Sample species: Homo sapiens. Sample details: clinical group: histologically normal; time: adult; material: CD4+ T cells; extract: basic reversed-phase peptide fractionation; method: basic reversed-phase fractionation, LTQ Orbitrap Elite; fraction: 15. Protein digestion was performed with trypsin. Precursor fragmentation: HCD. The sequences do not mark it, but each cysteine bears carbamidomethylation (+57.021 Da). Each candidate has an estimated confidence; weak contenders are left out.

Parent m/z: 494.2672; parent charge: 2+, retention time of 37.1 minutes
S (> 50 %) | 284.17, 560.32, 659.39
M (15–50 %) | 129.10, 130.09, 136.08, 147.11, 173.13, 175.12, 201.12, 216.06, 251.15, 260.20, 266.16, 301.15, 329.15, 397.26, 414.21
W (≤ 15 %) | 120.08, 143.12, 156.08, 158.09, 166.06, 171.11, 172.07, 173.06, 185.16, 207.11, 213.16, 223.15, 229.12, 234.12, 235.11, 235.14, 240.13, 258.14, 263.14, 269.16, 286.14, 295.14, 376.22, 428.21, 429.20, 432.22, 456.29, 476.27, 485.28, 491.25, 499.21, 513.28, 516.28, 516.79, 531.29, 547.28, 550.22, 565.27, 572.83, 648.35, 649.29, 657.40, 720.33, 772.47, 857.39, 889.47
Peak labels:
y1 +K: 147.11
y2 +H: 284.17
y3 +I: 397.26
y4 +Y: 560.32
y5 +V: 659.39
y6 +I: 772.47
b2 +[+43.0058]-GD: 216.06
b3 +I: 329.15
b4 +V: 428.21
y1-H2O: 129.10
y1-NH3: 130.09
y2-H2O: 266.16
a3: 301.15
internal IV-CO: 185.16
internal DI-CO: 201.12
internal IV: 213.16
internal IH-CO: 223.15
internal DI: 229.12
internal VY-CO: 235.14
internal IH: 251.15
internal VY: 263.14
internal IVY: 376.22
internal YIH: 414.21
internal DIVY: 491.25
internal VYIH: 513.28
immonium Y: 136.08
What it could be:
#1 [+43.0058]-GDIVYIHK | 99%
Chemical formula: C45H70N12O13 | Calculated mass: 986.5185 Da | Protein: Vinexin (SORBS3, O60504) | Species: Homo sapiens | Neutral mass: 986.520 Da